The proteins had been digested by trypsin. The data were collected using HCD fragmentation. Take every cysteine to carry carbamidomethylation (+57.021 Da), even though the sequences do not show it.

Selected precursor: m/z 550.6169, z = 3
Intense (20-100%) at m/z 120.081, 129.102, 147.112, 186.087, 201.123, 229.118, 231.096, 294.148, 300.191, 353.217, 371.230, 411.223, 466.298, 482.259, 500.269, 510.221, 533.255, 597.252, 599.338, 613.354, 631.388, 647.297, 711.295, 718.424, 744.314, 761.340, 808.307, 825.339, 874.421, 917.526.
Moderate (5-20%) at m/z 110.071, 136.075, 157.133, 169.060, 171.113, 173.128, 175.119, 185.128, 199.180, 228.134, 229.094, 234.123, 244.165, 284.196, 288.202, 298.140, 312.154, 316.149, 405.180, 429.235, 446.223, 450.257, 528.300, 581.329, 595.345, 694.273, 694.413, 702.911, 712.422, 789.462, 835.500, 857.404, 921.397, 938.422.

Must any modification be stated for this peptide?
Yes; oxidation on M14.

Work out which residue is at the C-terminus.
Lysine [K].

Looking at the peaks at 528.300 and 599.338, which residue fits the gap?
The residue mass of alanine (A) is 71.037, which matches the gap of 71.038.

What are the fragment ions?
y1-H2O: 129.102
y1: 147.112
internal AL-CO: 157.133
internal VA: 171.113
internal AL: 185.128
a2: 201.123
internal LN: 228.134
internal NN: 229.094
b2: 229.118
internal LVA: 284.196
y2: 294.148
b3-H2O: 298.140
internal SLV: 300.191
b3: 316.149
internal SLVA: 371.230
y3-H2O: 405.180
b4-H2O: 411.223
b4: 429.235
y4-CH4SO: 446.223
y4: 510.221
b5: 528.300
y5-CH4SO: 533.255
b6-H2O: 581.329
y5: 597.252
b6: 599.338
y6-CH4SO: 647.297
y6-NH3: 694.273
b7-H2O: 694.413
y6: 711.295
b7: 712.422
y7-CH4SO: 761.340
y7-NH3: 808.307
y7: 825.339
y8-CH4SO: 874.421
y8-NH3: 921.397
y8: 938.422

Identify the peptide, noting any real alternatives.
VESLVALLNNSSEM(+15.99)K [99%]